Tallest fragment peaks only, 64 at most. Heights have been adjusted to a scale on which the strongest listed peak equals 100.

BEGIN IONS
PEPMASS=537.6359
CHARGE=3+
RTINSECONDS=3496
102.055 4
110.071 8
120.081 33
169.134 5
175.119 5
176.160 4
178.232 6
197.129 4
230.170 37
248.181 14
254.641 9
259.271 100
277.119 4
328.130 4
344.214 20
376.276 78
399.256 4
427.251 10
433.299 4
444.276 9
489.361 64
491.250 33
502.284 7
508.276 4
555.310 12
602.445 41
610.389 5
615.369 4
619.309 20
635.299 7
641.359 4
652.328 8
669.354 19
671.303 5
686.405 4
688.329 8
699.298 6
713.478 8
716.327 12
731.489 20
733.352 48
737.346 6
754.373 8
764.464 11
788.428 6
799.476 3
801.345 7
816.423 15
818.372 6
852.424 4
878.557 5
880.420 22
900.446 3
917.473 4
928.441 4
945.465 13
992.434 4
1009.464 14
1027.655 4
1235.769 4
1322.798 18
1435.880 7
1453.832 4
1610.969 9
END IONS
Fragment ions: 376.28 [y1] | 489.36 [y2] | 602.45 [y3] | 731.49 [y4] | 878.56 [y5] | 344.21 [b1] | 491.25 [b2] | 619.31 [b3] | 733.35 [b4] | 880.42 [b5] | 1009.46 [b6] | 713.48 [y4-H2O] | 427.25 [b2-CH4SO] | 555.31 [b3-CH4SO] | 669.35 [b4-CH4SO] | 716.33 [b4-NH3] | 816.42 [b5-CH4SO] | 945.47 [b6-CH4SO] | 992.43 [b6-NH3] | 852.42 [a5] | 277.12 [int FE] | 102.06 [imm(E)] | 120.08 [imm(F)] | 230.17 [cleaved tag]
Suggested sequence: [+229.1629]-NM[+15.9949]QNFELLK[+229.1629] (prob. 99%)
Mass error: -2.8 ppm; Explained intensity: 61%; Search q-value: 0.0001; Protein's organism: Bacillus subtilis; Order not fixed by the main ion series: none

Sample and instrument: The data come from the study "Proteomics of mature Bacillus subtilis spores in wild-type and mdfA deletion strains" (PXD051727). The biological material was derived from Bacillus subtilis PY79. Sample conditions: strain: PY79; material: mature spores; extract: high pH reversed-phase peptide fraction; fraction: 5. The protein sample was treated with trypsin for digestion. The data come from Orbitrap Fusion.